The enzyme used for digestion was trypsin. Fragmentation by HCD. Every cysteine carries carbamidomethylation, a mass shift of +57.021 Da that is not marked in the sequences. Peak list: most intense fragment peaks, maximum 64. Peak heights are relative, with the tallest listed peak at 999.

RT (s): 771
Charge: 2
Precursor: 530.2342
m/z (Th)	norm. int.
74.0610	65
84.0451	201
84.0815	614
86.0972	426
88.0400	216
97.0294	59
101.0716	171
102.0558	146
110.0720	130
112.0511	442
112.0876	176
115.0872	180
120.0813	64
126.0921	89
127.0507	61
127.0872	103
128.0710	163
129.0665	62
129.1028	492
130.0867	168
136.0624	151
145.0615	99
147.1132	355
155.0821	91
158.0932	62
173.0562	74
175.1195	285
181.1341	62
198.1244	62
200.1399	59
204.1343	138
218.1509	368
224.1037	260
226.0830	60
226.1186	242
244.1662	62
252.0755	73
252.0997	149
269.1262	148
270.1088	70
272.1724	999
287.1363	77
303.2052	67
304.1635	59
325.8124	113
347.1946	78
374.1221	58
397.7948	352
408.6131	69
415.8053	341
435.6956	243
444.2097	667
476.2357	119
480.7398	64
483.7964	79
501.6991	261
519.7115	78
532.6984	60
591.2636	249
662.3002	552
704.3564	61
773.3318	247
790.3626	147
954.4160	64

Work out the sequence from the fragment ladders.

A neutral mass of 1058.454 Da follows from the precursor at m/z 530.2342 with charge 2+.

y series from the C-terminal end, starting value H2O + H+ (19.018):
y1 147.1132: +128.0954 = K
y2 218.1509: +71.0377 = A
y3 347.1946: +129.0437 = E
y4 476.2357: +129.0411 = E
y5 591.2636: +115.0279 = D
y6 662.3002: +71.0366 = A
y7 790.3626: +128.0624 = Q
Gap between the last y ion and the whole peptide (MH+): 269.10 = a stretch that the mass alone does not identify

Take a proton (1.007) as the start and read the b series from the N-terminus:
b2 173.0562: +172.0489 = a gap (could be D + G, in either order)
b3 270.1088: +97.0526 = P

Together the steps give <172.0489>PQADEEAK, with each open stretch written as its mass.

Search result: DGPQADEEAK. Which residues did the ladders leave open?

The gap of 172.0489 is DG, calculated 172.048.
Its calculated mass is 1058.452 Da, and the precursor gives 1058.454.

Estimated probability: 0.99
Peak labels: 84.05 imm. E-H2O, 84.08 imm. K-NH3, 88.04 a1, 101.07 imm. Q, 102.06 imm. E, 129.10 y1-H2O, 130.09 y1-NH3, 145.06 a2, 147.11 y1, 173.06 b2, 200.14 y2-H2O, 218.15 y2, 252.10 b3-H2O, 270.11 b3, 347.19 y3, 374.12 int. DEE, 435.70 y8-NH3^2+, 444.21 y8^2+, 476.24 y4, 591.26 y5, 662.30 y6, 773.33 y7-NH3, 790.36 y7